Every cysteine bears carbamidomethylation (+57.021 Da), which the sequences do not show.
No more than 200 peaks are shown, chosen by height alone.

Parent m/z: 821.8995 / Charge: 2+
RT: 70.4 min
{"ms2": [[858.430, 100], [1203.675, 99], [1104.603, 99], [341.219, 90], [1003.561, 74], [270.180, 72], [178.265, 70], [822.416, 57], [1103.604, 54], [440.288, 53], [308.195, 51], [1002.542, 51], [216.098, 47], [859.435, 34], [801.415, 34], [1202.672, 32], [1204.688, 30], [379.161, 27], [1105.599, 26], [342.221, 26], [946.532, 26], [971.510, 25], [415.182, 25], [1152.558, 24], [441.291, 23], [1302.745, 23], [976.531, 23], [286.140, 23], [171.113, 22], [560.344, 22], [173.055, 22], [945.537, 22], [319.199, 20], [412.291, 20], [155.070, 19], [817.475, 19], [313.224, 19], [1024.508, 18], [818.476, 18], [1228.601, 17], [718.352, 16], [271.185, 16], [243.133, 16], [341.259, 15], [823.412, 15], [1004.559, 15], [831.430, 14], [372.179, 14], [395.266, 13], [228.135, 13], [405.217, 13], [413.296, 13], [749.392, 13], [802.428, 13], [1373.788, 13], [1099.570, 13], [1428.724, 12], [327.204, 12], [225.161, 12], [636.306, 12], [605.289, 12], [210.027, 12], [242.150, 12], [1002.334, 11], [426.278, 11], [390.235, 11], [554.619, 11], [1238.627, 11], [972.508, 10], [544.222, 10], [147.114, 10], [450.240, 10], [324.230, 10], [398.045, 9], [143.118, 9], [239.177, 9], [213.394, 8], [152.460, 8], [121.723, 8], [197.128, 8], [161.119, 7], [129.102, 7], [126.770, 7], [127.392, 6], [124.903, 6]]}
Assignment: (carb)-ELEEQLGPVAEETR
Confidence in the match: fairly confident, 90%
Elemental formula: C68H111N19O28 | Calculated mass: 1641.7846 Da | Mass error: -0.1 ppm | Intensity explained: 16% | Protein: Apolipoprotein E (Apoe, P08226) | Protein's organism: Mus musculus | Precursor neutral mass: 1641.784 Da | Order taken from the database: P8-V9, A10-E11, E12-R14
Marked peaks:
405.217  y3+ +ETR
605.289  y5+ +AE
801.415  y7+ +PV
858.430  y8+ +G
971.510  y9+ +L
1099.570  y10+ +Q
1228.601  y11+ +E
173.055  b1+ +(carb)-E
286.140  b2+ +L
415.182  b3+ +E
544.222  b4+ +E
859.435  y8+ iso1
972.508  y9+ iso1

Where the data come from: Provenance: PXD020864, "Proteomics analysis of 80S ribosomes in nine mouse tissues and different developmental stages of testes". Sample origin: Mus musculus. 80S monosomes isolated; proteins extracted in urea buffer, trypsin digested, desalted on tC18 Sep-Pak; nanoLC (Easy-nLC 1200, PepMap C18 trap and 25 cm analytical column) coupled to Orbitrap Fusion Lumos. Recorded for this sample: material: liver; time: adult; extract: 80S ribosome (monosome) proteins. Proteolytic enzyme: trypsin. The spectra come from Orbitrap Fusion Lumos, and fragmentation was by HCD.